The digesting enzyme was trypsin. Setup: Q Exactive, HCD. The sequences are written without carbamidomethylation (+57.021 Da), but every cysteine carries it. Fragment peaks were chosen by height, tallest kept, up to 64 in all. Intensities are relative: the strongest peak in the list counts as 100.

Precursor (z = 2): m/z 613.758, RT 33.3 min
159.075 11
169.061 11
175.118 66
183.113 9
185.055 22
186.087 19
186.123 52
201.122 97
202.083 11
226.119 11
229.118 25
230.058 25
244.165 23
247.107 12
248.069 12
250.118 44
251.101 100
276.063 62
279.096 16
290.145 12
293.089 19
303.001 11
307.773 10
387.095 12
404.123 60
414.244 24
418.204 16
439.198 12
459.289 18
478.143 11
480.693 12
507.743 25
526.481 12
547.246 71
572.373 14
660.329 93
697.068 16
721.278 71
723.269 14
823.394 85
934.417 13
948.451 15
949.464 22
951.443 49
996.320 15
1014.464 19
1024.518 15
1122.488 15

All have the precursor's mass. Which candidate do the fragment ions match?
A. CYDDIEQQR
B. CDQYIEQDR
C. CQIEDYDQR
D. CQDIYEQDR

CDQYIEQDR, listed as B.

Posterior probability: 0.99
Fragment assignments: 175.12 y1, 248.07 a2, 276.06 b2, 290.15 y2, 387.10 b3-NH3, 404.12 b3, 418.20 y3, 547.25 y4, 660.33 y5, 823.39 y6, 934.42 y7-NH3, 951.44 y7